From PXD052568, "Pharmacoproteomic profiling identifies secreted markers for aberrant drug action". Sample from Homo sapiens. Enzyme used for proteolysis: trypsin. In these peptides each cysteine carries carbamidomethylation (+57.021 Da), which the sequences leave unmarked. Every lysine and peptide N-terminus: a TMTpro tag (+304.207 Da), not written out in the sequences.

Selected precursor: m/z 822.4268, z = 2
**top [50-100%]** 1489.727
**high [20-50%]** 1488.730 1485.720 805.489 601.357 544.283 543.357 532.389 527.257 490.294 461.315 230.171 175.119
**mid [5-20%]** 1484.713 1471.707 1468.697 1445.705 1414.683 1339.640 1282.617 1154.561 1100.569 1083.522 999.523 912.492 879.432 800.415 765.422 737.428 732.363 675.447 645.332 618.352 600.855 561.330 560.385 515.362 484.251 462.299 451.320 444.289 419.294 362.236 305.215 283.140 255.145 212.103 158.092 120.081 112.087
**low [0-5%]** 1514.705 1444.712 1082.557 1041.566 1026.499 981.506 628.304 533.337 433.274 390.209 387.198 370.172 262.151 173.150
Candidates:
  GQAGFFSTPGGASR, probability 0.99
Molecular formula: C66[13C]7H111N19[15N]2O22; Monoisotopic mass: 1642.8388 Da; Precursor error: +0.1 ppm; Backbone bonds with an ion: 11 of 13; Species: Homo sapiens; Neutral mass: 1642.839 Da; Stretches of unproven order: P9-G10, G11-A12
Peaks accounted for: 112.087 = immonium R-NH3; 120.081 = immonium F; 158.092 = y1-NH3; 175.119 = y1; 212.103 = PGG internal; 262.151 = y2; 283.140 = PGGA internal; 305.215 = whole tag; 362.236 = b1; 370.172 = PGGAS internal; 390.209 = y4; 462.299 = a2; 490.294 = b2; 527.257 = y6-NH3; 533.337 = a3; 544.283 = y6; 561.330 = b3; 618.352 = b4; 628.304 = y7-NH3; 645.332 = y7; 732.363 = y8; 737.428 = a5; 765.422 = b5; 879.432 = y9; 912.492 = b6; 981.506 = b7-H2O; 999.523 = b7; 1026.499 = y10; 1082.557 = b8-H2O; 1083.522 = y11; 1100.569 = b8; 1154.561 = y12; 1282.617 = y13